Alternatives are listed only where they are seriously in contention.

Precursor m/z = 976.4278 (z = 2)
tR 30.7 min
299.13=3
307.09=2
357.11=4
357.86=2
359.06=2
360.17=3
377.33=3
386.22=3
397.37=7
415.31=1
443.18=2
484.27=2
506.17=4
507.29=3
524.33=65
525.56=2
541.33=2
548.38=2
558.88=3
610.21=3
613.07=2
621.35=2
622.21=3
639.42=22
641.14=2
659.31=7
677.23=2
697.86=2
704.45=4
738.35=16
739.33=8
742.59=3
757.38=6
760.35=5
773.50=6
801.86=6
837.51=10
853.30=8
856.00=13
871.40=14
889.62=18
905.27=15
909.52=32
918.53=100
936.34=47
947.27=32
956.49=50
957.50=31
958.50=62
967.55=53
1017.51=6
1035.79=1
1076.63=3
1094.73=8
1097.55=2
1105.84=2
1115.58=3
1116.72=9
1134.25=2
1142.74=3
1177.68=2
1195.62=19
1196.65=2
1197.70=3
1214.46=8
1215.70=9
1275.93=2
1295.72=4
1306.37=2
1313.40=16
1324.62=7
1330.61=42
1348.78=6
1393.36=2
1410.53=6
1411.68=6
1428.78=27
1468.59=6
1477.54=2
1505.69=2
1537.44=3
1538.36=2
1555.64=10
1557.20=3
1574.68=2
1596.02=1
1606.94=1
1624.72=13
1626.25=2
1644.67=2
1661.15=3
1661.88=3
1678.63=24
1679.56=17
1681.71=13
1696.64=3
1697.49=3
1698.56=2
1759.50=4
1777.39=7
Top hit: [+229.1629]-S[+79.9663]SGSETEQVVDFSDR
Probability correct: 95%
Competing matches: [+229.1629]-SS[+79.9663]GSETEQVVDFSDR 5%
The peaks do not settle the modification site.
Mods: a TMT 6/10/11-plex tag on the N-terminus and phosphorylation on S1; Error: -0.0 ppm; Cleavages seen: 11 of 14; Precursor neutral mass: 1950.841 Da
Fragment annotation under the best match:
y4	524.33
p-H2O++	967.55
b11-H3PO4	1330.61
b11	1428.78
y5	639.42
y10	1195.62
b7-H3PO4	889.62
y6	738.35
b10	1313.40
y7	837.51
y14	1555.64
b9-H3PO4	1116.72
b10-H3PO4	1215.70
y9	1094.73
b9	1214.46
y11	1324.62
b1	397.37
b5-H3PO4	659.31
b8-H3PO4	1017.51
y13	1468.59
b5	757.38
b11-H2O	1410.53
b6-H3PO4	760.35
y4-H2O	506.17
b10-H2O	1295.72
b2-H3PO4	386.22
y3	377.33
y5-NH3	622.21
y3-NH3	360.17
y9-H2O	1076.63
b4-H2O	610.21
b8	1115.58
b13-H2O	1644.67
b8-H2O	1097.55
b3	541.33
b2	484.27
b3-H3PO4	443.18

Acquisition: Organism: Homo sapiens. The sample: strain: ALL-5 primary acute lymphoblastic leukemia cells; material: cells (G1 phase, elutriated); health: acute lymphoblastic leukemia; medium: Iscove's Modified Dulbecco's Medium with supplements; extract: phosphopeptide enriched (TiO2 and Fe-NTA). The protease used was trypsin. The instrument in this experiment was Orbitrap Fusion Lumos. Fragment tolerance: 0.5 m/z.